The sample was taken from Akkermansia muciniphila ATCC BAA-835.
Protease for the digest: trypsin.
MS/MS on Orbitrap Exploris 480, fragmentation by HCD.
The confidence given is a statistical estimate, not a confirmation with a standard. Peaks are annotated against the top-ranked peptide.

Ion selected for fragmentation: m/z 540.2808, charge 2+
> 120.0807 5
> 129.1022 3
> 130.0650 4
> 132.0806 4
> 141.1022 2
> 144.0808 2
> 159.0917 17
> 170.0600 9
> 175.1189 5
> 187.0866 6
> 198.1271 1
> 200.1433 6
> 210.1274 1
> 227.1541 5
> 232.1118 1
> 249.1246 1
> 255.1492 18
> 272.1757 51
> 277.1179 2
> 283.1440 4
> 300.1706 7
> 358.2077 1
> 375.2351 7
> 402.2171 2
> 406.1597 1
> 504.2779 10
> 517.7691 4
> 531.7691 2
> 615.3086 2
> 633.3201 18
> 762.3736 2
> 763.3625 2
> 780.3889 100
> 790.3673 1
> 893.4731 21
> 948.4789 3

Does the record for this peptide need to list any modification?
Modifications to report: none.

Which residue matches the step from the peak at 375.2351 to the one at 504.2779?
A residue mass of 129.0426, that of glutamate (E), matches the observed gap of 129.0428.

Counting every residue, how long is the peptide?
Residues: 8.

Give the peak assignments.
175.1189 = y1, 375.2351 = y3, 504.2779 = y4, 633.3201 = y5, 780.3889 = y6, 893.4731 = y7, 300.1706 = b2, 358.2077 = y3-NH3, 615.3086 = y5-H2O, 762.3736 = y6-H2O, 763.3625 = y6-NH3, 272.1757 = a2, 531.7691 = p-NH3²⁺, 249.1246 = internal FE-CO, 277.1179 = internal FE, 406.1597 = internal FEE, 120.0807 = imm. F, 159.0917 = imm. W

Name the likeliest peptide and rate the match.
WIFEESLR 0.99

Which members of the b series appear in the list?
b2.